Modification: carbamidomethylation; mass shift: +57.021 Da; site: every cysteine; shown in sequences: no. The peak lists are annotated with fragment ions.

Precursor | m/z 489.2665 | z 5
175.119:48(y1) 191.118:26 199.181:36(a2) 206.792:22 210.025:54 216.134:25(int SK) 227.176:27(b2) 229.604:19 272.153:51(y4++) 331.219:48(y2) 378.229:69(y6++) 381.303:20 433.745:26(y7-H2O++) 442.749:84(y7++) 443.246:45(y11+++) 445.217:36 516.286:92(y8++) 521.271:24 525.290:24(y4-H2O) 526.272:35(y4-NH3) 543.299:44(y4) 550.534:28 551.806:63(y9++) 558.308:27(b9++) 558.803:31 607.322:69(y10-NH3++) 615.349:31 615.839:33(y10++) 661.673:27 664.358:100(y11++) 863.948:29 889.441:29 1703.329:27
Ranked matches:
1) LLSKQFFHNPQAFEVIPDRR	secure, 99%
PTMs: none; Elemental formula: C113H172N32O29; Theoretical neutral mass: 2441.2968 Da; Mass error: -0.3 ppm; Matched intensity: 70%; Cleavages seen: 10 of 19; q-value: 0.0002; Measured neutral mass: 2441.296 Da; Order not shown by the fragments: S3-N9, V15-I16, P17-D18

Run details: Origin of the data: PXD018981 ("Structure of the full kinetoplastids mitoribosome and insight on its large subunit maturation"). Organisms in this study: Leishmania tarentolae and Trypanosoma cruzi cruzi. The digest was prepared with trypsin. The instrument was Q Exactive.